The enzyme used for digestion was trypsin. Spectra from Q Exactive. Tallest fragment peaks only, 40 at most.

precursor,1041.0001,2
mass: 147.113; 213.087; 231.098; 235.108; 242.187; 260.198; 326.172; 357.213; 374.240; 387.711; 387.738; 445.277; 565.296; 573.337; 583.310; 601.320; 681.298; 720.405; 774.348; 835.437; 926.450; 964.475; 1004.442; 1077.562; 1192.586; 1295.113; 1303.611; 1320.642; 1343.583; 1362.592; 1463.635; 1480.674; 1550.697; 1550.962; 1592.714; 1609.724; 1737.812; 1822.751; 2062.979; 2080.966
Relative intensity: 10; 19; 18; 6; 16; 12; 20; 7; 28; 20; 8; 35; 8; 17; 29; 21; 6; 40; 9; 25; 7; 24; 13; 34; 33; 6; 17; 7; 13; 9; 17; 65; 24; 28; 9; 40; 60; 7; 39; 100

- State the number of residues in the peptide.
  The peptide is 17 residues long.

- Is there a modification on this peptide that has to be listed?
  Yes, the peptide bears carbamidomethylation on C6.

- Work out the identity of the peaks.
  147.113 (y1 +K); 260.198 (y2 +L); 374.240 (y3 +N); 445.277 (y4 +A); 573.337 (y5 +Q); 720.405 (y6 +F); 835.437 (y7 +D); 964.475 (y8 +E); 1077.562 (y9 +L); 1192.586 (y10 +D); 1320.642 (y11 +Q); 1480.674 (y12 +C(cam)); 1609.724 (y13 +E); 1737.812 (y14 +K); 231.098 (b2 +ET); 601.320 (b5 +IKE); 1004.442 (b8 +C(cam)QD); 681.298 (b11^2 +LED); 242.187 (y2-H2O); 357.213 (y3-NH3); 1303.611 (y11-NH3); 213.087 (b2-H2O); 326.172 (b3-H2O); 583.310 (b5-H2O); 1343.583 (b11-H2O)

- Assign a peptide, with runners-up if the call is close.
  ETIKEC(cam)QDLEDFQANLK, 0.99